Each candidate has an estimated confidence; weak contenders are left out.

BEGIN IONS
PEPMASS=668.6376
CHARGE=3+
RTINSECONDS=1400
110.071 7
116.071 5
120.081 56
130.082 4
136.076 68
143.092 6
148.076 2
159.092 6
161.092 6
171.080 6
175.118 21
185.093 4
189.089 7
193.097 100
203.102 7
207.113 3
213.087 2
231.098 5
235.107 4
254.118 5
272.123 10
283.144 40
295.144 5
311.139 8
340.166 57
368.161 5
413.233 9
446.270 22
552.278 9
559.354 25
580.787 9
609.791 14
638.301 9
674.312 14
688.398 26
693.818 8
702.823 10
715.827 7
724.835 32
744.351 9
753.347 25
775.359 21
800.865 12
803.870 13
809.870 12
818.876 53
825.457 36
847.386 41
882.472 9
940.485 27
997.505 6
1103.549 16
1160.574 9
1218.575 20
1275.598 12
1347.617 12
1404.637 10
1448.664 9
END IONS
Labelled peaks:
193.097 → a_1
136.076 → Imm-Y
340.166 → a_2
120.081 → Imm-F
818.876 → y_14^2
825.457 → y_7
724.835 → y_12^2
940.485 → y_8
688.398 → y_6
559.354 → y_5
446.270 → y_4
775.359 → y_13^2
175.118 → y_1
1218.575 → y_10
1103.549 → y_9
609.791 → y_10^2
674.312 → y_11^2
1347.617 → y_11
809.870 → y_14-H2O^2
552.278 → y_9^2
1448.664 → y_12
413.233 → y_7^2
110.071 → Imm-H
203.102 → internal TT
715.827 → y_12-H2O^2
189.089 → internal ST
161.092 → internal ST-CO
231.098 → internal TE
368.161 → b_2
185.093 → internal TT-H2O
235.107 → internal FS
207.113 → internal FS-CO
213.087 → internal TE-H2O
Rank 1: (+57.02)-YFSTTEDYDHEITGLR
Posterior probability: 0.65
Lower-ranked matches: none found
Precursor neutral mass: 2002.891 Da

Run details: The specimen is from Homo sapiens. The sample: material: amniotic fluid. The digestion used trypsin. The spectra were recorded on Orbitrap Exploris 480.